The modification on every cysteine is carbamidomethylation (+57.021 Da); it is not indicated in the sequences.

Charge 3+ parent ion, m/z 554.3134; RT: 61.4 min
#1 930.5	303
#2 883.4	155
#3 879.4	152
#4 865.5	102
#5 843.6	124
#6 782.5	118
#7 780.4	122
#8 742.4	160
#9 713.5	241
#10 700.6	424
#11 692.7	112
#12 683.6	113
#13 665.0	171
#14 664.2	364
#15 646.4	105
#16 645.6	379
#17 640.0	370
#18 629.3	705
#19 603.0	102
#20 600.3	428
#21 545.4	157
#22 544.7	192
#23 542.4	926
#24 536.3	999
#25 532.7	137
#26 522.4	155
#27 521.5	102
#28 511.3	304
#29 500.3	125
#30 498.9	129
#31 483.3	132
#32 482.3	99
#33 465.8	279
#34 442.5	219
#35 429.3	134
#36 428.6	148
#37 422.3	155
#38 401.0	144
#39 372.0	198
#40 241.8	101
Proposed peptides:
1. EFKNVLSTLEQPKK | firm
PTMs: none
Precursor error: -0.7 ppm
Bonds covered: 9 of 13
Explained peaks:
#1 930.5	303 = y8
#2 883.4	155 = ?
#3 879.4	152 = ?
#4 865.5	102 = ?
#5 843.6	124 = y7
#6 782.5	118 = ?
#7 780.4	122 = ?
#8 742.4	160 = y6
#9 713.5	241 = ?
#10 700.6	424 = ?
#11 692.7	112 = y12++
#12 683.6	113 = ?
#13 665.0	171 = ?
#14 664.2	364 = ?
#15 646.4	105 = ?
#16 645.6	379 = b11++
#17 640.0	370 = ?
#18 629.3	705 = y5
#19 603.0	102 = ?
#20 600.3	428 = b5-H2O
#21 545.4	157 = ?
#22 544.7	192 = ?
#23 542.4	926 = ?
#24 536.3	999 = ?
#25 532.7	137 = ?
#26 522.4	155 = y9++
#27 521.5	102 = ?
#28 511.3	304 = y13+++
#29 500.3	125 = y4
#30 498.9	129 = ?
#31 483.3	132 = y4-NH3
#32 482.3	99 = y4-H2O
#33 465.8	279 = y8++
#34 442.5	219 = ?
#35 429.3	134 = ?
#36 428.6	148 = ?
#37 422.3	155 = y7++
#38 401.0	144 = ?
#39 372.0	198 = y3 or y6++
#40 241.8	101 = ?

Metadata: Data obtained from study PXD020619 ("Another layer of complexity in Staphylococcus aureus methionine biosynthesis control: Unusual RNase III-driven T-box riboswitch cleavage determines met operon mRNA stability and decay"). Species: Staphylococcus aureus subsp. aureus str. Newman. Protease used: trypsin. The data were collected using CID fragmentation. Fragment tolerance: 0.5 m/z.